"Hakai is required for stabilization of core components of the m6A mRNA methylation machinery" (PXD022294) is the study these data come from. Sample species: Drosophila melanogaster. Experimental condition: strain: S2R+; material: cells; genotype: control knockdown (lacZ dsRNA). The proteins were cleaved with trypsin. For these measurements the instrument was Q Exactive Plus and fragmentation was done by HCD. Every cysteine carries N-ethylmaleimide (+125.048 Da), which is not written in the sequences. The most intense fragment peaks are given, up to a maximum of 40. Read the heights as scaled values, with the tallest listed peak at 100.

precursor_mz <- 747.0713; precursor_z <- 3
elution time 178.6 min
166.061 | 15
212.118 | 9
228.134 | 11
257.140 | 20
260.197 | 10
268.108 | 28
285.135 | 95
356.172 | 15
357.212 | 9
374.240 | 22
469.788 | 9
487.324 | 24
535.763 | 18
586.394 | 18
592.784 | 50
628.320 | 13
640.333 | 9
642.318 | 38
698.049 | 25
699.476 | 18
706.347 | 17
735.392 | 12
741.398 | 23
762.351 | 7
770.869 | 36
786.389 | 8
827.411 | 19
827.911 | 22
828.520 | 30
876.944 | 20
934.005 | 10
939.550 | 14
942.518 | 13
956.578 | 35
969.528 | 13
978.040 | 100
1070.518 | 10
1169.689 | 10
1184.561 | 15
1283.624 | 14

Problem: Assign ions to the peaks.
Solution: 260.197 (y2 +LK), 374.240 (y3 +N), 487.324 (y4 +L), 586.394 (y5 +V), 699.476 (y6 +L), 828.520 (y7 +E), 956.578 (y8 +Q), 1169.689 (y10 +NV), 942.518 (y16^2), 978.040 (y17^2 +A), 698.049 (y18^3 +H), 285.135 (b2 +FH), 356.172 (b3 +A), 640.333 (b5 +QR), 1070.518 (b9), 535.763 (b9^2), 1184.561 (b10 +N), 592.784 (b10^2), 1283.624 (b11 +V), 642.318 (b11^2), 706.347 (b12^2 +Q), 770.869 (b13^2 +E), 827.411 (b14^2 +L), 876.944 (b15^2 +V), 357.212 (y3-NH3), 939.550 (y8-NH3), 469.788 (y8-H2O^2), 934.005 (y16-NH3^2), 969.528 (y17-NH3^2), 762.351 (b13-NH3^2), 257.140 (a2), 741.398 (precursor-NH3^3), 228.134 (int(VQ)), 827.911 (b14^2+i)

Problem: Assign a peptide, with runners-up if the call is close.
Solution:
  FHAQRPAFDNVQELVLNLK (confidence 0.99)